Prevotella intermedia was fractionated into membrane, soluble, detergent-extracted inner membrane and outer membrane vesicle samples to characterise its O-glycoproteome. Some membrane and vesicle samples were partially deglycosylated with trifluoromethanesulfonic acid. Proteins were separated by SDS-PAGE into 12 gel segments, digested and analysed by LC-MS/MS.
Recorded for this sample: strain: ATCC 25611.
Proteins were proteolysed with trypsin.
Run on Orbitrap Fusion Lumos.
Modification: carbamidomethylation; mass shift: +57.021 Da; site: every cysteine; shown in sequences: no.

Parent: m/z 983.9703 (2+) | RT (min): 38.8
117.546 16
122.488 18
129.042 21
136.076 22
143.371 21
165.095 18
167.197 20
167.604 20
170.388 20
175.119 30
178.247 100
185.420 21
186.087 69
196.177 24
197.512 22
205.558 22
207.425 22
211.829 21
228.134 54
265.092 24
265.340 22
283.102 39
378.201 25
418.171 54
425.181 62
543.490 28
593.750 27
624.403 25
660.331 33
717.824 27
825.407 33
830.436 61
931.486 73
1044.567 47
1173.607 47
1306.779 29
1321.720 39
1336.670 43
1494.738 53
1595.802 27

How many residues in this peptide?
19 residues.

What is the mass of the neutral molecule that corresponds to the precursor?
Result 1965.926 Da; calc: (m/z − 1.00728) × 2.

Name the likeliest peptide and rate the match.
#1 NADATGTYELTGLNNDAVK, high

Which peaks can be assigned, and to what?
660.33 y_6; 830.44 y_8; 931.49 y_9; 1044.57 y_10; 1173.61 y_11; 1336.67 y_12; 1494.74 y_14; 1595.80 y_15; 186.09 b_2; 825.41 y_16-NH3^2; 283.10 b_3-H2O; 136.08 immonium Y

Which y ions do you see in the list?
y6, y8, y9, y10, y11, y12, y14 and y15.

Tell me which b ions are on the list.
b2.

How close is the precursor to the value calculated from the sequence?
We calculate m/z 983.9713, so the error is -1.0 ppm.

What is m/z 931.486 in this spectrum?
What appears at m/z 931.486 is y_9, namely the last 9 residues (TGLNNDAVK), charge 1+.